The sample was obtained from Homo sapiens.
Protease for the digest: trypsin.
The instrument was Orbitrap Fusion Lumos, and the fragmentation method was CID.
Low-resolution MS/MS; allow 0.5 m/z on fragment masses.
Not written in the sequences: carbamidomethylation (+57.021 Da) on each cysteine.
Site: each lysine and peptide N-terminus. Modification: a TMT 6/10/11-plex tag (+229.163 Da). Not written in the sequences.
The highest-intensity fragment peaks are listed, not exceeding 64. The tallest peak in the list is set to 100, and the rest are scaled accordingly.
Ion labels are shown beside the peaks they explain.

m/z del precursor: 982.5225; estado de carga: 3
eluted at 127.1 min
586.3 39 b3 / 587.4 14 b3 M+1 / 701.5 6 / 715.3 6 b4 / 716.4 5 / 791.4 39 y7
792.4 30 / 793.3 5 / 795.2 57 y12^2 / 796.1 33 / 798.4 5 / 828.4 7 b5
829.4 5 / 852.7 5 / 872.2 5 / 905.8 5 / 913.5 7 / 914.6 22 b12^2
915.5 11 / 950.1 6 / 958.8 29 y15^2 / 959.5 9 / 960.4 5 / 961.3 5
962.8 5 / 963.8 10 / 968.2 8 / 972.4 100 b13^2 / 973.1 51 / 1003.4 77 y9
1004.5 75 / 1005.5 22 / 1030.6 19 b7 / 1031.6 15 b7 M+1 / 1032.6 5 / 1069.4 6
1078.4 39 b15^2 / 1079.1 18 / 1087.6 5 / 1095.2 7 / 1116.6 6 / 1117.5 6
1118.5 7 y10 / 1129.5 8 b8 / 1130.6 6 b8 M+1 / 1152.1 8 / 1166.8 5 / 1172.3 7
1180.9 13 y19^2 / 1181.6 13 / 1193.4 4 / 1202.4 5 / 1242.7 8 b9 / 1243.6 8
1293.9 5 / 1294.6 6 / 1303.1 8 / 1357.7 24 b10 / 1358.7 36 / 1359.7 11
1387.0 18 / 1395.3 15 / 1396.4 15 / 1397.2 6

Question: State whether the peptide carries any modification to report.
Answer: No, none.

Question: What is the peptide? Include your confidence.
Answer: LQDELSDVIDIKDPDFTPAAER
Est. probability: 99%